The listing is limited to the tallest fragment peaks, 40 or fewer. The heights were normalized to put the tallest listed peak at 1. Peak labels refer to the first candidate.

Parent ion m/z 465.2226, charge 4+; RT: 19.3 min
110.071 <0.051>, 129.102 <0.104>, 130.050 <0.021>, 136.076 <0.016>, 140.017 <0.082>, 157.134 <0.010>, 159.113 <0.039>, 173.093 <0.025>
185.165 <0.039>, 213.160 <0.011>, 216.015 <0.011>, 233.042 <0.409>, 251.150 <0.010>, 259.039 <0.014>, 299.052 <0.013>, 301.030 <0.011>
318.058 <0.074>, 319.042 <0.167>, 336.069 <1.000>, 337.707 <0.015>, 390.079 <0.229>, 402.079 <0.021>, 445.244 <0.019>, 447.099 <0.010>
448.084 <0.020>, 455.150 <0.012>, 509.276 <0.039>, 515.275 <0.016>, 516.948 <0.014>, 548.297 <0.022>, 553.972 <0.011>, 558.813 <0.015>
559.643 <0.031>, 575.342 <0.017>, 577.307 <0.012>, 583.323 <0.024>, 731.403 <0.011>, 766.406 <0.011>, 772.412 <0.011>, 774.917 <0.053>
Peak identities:
y6++ 337.71
y9++ +LDD 509.28
y10++ +V 558.81
b4+ 455.15
y1-H2O+ 129.10
y7-NH3+ 772.41
Imm-H 110.07
Best match: HSDDEGTVLDDSRARGK
Estimated confidence: strong, 90%
Mods: none | Theoretical neutral mass: 1856.8613 Da | Error: +0.0 ppm | Matched intensity: 9% | Protein: AH receptor-interacting protein (AIP, O00170) | Location: 42-58 | Species: Homo sapiens | Observed mass: 1856.861 Da | Order not fixed by the main ion series: H1-D4, E5-T7, L9-D11, S12-K17

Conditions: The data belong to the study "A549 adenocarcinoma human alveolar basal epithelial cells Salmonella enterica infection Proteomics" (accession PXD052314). Species listed for the study: Escherichia coli and Homo sapiens. Recorded for this sample: strain: A549; material: cells. Enzyme field: none; sample not digested. The spectra come from Orbitrap Exploris 480, and fragmentation was by HCD.